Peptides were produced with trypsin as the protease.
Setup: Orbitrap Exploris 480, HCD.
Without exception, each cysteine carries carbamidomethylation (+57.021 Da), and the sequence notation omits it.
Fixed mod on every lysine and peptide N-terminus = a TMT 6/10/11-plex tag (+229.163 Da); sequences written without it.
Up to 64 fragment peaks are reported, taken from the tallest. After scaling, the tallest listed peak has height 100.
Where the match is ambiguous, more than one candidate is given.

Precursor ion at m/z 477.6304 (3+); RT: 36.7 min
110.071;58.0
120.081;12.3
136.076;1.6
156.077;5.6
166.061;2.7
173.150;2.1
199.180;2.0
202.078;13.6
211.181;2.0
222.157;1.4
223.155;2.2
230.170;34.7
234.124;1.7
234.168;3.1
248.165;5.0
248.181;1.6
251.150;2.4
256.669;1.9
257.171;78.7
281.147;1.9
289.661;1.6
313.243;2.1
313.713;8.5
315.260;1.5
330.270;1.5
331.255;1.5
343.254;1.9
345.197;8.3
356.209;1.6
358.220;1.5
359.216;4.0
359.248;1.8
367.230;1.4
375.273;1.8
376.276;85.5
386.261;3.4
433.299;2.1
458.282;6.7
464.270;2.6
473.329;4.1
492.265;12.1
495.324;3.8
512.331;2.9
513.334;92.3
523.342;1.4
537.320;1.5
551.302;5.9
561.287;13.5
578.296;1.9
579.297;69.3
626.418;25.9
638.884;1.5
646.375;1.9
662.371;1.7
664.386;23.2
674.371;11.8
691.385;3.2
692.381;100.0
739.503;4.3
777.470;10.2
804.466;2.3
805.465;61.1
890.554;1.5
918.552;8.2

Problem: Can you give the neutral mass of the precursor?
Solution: Result 1429.869 Da; calc: (m/z − 1.00728) × 3.

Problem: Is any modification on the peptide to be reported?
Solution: No, none.

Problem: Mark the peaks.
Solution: [(110.071, "imm H"), (120.081, "imm F"), (223.155, "internal IH-CO"), (230.170, "cleaved tag"), (251.150, "internal IH"), (257.171, "y2++"), (313.713, "y3++"), (345.197, "b1"), (359.248, "y1-NH3"), (376.276, "y1"), (464.270, "a2"), (492.265, "b2"), (495.324, "y2-H2O"), (513.334, "y2"), (551.302, "a3"), (561.287, "b3-H2O"), (579.297, "b3"), (626.418, "y3"), (664.386, "a4"), (674.371, "b4-H2O"), (692.381, "b4"), (739.503, "y4"), (777.470, "a5"), (805.465, "b5"), (890.554, "a6"), (918.552, "b6")]

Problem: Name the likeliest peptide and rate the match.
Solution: DFSLLIHK
Probability: 99%
Could also be: n/a

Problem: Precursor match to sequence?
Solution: A theoretical m/z of 477.6306 puts the error at -0.4 ppm.

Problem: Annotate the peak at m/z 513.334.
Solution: Peak m/z 513.334 -> y2: the last 2 residues (HK), charge 1+.